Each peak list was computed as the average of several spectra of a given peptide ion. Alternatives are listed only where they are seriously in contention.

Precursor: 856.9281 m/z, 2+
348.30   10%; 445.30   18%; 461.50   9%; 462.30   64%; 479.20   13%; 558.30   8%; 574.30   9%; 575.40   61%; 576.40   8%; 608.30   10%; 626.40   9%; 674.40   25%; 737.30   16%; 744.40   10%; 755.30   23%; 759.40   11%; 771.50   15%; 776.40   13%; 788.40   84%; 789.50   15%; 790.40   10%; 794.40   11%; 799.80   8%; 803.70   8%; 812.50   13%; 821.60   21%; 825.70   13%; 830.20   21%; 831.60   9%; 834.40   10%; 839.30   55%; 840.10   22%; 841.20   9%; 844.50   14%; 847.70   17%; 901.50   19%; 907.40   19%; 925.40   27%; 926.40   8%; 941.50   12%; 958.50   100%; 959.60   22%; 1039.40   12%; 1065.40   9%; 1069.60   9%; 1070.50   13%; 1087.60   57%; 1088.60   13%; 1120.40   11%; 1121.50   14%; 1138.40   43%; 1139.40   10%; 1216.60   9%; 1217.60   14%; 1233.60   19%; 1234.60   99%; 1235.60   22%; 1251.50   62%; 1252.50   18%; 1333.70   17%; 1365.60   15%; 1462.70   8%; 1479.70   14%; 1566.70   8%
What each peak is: y3 348.30 | y4 462.30 | b4 479.20 | y5-NH3 558.30 | y5 575.40 | y5 iso1 576.40 | b5-H2O 608.30 | b5 626.40 | y6 674.40 | b6-H2O 737.30 | b6 755.30 | y7 788.40 | y7 iso1 789.50 | b7-H2O 794.40 | y8 901.50 | b8-H2O 907.40 | b8 925.40 | b8 iso1 926.40 | y9-NH3 941.50 | y9 958.50 | y9 iso1 959.60 | b9 1039.40 | y10-NH3 1070.50 | y10 1087.60 | y10 iso1 1088.60 | b10-NH3 1121.50 | b10 1138.40 | b10 iso1 1139.40 | y11-H2O 1216.60 | y11-NH3 1217.60 | b11-H2O 1233.60 | y11 1234.60 | y11 iso1 1235.60 | b11 1251.50 | b11 iso1 1252.50 | y12 1333.70 | b12 1365.60 | y13 1462.70 | b13 1479.70 | b14 1566.70
What it could be:
- YSEVFEGLNVLNNSK (99%)
Formula: C76H117N19O26 | Calculated monoisotopic mass: 1711.8417 Da | Share of listed intensity explained: 75% | Taxon: Schizosaccharomyces pombe | Order not fixed by the main ion series: Y1-S2

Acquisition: The sample analysed here came from Schizosaccharomyces pombe. Precursors were fragmented using CID. Fragment m/z values are accurate only to about 0.5.